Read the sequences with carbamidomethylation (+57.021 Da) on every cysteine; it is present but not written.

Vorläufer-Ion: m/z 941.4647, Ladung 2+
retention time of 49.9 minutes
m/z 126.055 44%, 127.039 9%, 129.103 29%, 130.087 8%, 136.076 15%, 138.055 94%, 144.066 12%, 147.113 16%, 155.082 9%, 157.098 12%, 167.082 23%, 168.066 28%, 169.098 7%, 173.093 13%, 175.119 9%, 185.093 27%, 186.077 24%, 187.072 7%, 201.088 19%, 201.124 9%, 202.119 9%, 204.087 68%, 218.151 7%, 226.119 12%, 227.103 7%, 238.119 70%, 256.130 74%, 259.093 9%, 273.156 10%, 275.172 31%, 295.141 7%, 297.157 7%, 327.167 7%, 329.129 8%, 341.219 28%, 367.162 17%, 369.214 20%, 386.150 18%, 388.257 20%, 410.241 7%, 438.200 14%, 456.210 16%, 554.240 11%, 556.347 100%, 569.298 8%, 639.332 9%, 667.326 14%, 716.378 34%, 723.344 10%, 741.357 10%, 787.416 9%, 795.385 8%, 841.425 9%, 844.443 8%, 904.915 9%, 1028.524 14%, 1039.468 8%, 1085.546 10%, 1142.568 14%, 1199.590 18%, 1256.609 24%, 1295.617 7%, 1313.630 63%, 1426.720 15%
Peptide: AEPSALGGGGGSPGACPALGAK, near certain
Molecular formula: C78H128N24O28S | Theoretical neutral mass: 1880.9051 Da | Precursor mass error: +5.2 ppm | Bonds covered: 16 of 21 | Protein's organism: Mus musculus | Order taken from the database: A1-E2, P3-A5, S12-P13, P17-A18
Peak identities: 129.10 [y1-18]; 130.09 [y1-17]; 147.11 [y1]; 173.09 [a2]; 201.09 [b2]; 201.12 [y2-17]; 218.15 [y2]; 226.12 [internal PGA]; 238.12 [internal PSA-18]; 256.13 [internal PSA]; 275.17 [y3]; 329.13 [internal ACP]; 367.16 [b4-18]; 369.21 [internal PSAL]; 386.15 [internal PGAC]; 388.26 [y4]; 410.24 [internal PALGA]; 438.20 [b5-18]; 456.21 [b5]; 554.24 [internal PGACPA]; 556.35 [y6]; 569.30 [b6]; 716.38 [y7]; 787.42 [y8]; 841.43 [y20(2+)]; 844.44 [y9]; 1028.52 [y11]; 1085.55 [y12]; 1142.57 [y13]; 1199.59 [y14]; 1256.61 [y15]; 1295.62 [y16-18]; 1313.63 [y16]; 1426.72 [y17]

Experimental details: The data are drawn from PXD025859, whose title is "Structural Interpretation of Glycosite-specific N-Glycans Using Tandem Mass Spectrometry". The study develops StrucGP, an algorithm for interpreting site-specific N-glycan structures on intact glycopeptides from tandem mass spectra. Intact glycopeptides from mouse brain, Drosophila cells and a mixture of four standard glycoproteins were analysed, using different combinations of desalting and enrichment columns and exoglycosidase digestions (sialidase, fucosidase, hexosaminidase, galactosidase) to validate the structure assignments. Experimental condition: organism: Mus musculus; material: brain; treatment: sialidase. The proteins underwent trypsin digestion. Peptides were fragmented with HCD and the spectra were recorded on Orbitrap Fusion Lumos.